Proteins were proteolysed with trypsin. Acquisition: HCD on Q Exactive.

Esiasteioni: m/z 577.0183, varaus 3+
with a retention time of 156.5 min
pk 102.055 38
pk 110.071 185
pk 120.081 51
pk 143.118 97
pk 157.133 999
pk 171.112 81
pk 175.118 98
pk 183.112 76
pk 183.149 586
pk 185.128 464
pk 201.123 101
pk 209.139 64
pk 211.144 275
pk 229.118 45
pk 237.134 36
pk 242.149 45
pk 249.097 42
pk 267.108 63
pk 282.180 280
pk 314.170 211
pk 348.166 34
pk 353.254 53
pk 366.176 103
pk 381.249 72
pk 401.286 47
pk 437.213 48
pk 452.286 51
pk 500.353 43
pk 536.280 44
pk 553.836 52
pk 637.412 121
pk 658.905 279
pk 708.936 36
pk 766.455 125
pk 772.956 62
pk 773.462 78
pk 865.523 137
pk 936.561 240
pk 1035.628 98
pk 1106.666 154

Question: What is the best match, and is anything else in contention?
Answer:
1. AIEVPIAVAVEHVILR [very high]

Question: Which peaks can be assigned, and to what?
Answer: 157.13: a2+, 183.15: int. PI-CO, 185.13: b2+, 282.18: int. PIA, 658.91: y12++, 211.14: int. PI, 936.56: y8+, 314.17: b3+, 110.07: immonium H, 1106.67: y10+, 865.52: y7+, 766.46: y6+, 637.41: y5+, 366.18: int. VEH, 201.12: int. EV-CO, 1035.63: y9+, 175.12: y1+, 143.12: int. AV-CO, 171.11: int. AV, 773.46: y14++ isotope, 381.25: int. VPIA, 209.14: int. HV-CO, 267.11: int. EH, 772.96: y14++, 553.84: y10++, 452.29: int. PIAVA, 437.21: int. AVEH, 401.29: y3+, 229.12: int. EV, 242.15: int. AVA, 500.35: y4+, 249.10: int. EH-H2O, 102.06: immonium E, 237.13: int. HV, 348.17: int. VEH-H2O

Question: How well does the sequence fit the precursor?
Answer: From the calculated m/z, 577.0172, an error of +1.9 ppm follows.

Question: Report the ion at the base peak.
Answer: At m/z 157.133 the ion is a2+, which denotes the first 2 residues (AI), charge 1+, minus CO.